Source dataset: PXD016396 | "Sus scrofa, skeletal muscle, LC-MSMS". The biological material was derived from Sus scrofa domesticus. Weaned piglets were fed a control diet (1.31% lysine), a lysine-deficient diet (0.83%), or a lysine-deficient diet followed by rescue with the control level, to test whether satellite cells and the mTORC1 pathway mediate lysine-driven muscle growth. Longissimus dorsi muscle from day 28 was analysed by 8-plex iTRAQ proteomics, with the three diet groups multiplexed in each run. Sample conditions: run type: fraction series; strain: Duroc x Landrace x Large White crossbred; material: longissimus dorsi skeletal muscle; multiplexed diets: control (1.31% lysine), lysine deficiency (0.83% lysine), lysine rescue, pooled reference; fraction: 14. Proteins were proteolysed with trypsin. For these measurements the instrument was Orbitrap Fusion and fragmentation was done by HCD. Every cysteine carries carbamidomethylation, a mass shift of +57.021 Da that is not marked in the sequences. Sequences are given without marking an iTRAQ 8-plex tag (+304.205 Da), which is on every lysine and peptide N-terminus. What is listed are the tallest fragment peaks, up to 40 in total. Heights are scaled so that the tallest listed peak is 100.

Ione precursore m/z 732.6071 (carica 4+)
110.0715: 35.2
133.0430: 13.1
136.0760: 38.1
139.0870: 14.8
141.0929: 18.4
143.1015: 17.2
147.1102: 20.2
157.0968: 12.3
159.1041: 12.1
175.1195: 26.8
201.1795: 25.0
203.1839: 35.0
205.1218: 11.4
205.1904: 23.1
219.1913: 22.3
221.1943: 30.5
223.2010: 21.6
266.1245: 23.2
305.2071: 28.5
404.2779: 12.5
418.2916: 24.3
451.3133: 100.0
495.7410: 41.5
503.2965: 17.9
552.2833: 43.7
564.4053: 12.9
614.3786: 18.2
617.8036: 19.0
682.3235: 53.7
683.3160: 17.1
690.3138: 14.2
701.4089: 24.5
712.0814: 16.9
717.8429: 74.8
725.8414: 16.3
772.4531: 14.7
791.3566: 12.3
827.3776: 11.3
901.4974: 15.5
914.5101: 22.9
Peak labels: 451.3133 y1 +K | 614.3786 y2 +Y | 701.4089 y3 +S | 772.4531 y4 +A | 901.4974 y5 +E | 495.7410 b7²⁺ | 552.2833 b8²⁺ +L | 617.8036 b9²⁺ +M | 682.3235 b10²⁺ +E | 717.8429 b11²⁺ +A | 791.3566 b12²⁺ +M[Oxidation] | 110.0715 Imm-H | 136.0760 Imm-Y
Call: ASSHSTDLMEAM[Oxidation]AMGSVEASYK
Confidence: 0.80
Could also be: ASSHSTDLMEAMAM[Oxidation]GSVEASYK - 0.15
Organism: Sus scrofa